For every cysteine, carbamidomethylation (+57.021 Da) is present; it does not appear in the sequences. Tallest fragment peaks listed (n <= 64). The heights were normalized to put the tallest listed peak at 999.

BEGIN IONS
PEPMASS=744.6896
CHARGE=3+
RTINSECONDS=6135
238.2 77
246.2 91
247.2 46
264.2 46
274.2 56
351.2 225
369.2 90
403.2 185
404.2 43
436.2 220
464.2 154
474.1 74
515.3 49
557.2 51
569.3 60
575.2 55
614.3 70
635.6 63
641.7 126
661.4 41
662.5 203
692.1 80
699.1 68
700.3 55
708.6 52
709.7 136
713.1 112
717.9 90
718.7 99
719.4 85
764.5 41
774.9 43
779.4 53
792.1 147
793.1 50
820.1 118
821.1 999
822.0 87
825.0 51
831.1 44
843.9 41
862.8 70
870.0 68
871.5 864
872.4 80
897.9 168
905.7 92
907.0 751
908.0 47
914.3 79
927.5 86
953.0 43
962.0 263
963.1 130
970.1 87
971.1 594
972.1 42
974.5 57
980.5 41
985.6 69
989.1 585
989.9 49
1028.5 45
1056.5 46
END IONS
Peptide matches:
1) QYQATGFLWEQYSDR[Label:13C(6)]DGR[Label:13C(6)] (prob. 99%)
PTMs: a heavy SILAC label on R15 and a heavy SILAC label on R18
Monoisotopic mass: 2231.0435 Da
Precursor mass error: +1.6 ppm
Intensity explained: 59%
From protein: Mannosyl-oligosaccharide glucosidase (MOGS, Q13724)
Position in protein: 798-815
Organism: Homo sapiens
Precursor neutral mass: 2231.047 Da
What each peak is:
238.2 → y2
246.2 → b4++
264.2 → a2
274.2 → b2-H2O
403.2 → b3-NH3
404.2 → b3-NH3 isotope
515.3 → y4
569.3 → y9++
662.5 → y10++
718.7 → y11++
779.4 → b7-NH3
821.1 → y13++
871.5 → y14++
897.9 → y15-H2O++
907.0 → y15++
962.0 → y16-H2O++
971.1 → y16++
989.1 → b16-H2O++

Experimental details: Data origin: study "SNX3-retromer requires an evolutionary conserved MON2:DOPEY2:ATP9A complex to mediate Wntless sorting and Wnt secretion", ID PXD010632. Source organism: Homo sapiens. Sample conditions: strain: RPE-1; material: cell lysate; extract: GFP nanotrap immunoprecipitation; silac channels: GFP (light), GFP-SNX3 (medium), GFP-SNX12 (heavy). Proteins were proteolysed with trypsin. Instrument: LTQ Orbitrap Velos, CID. The fragment scans are low resolution (about ±0.5 m/z).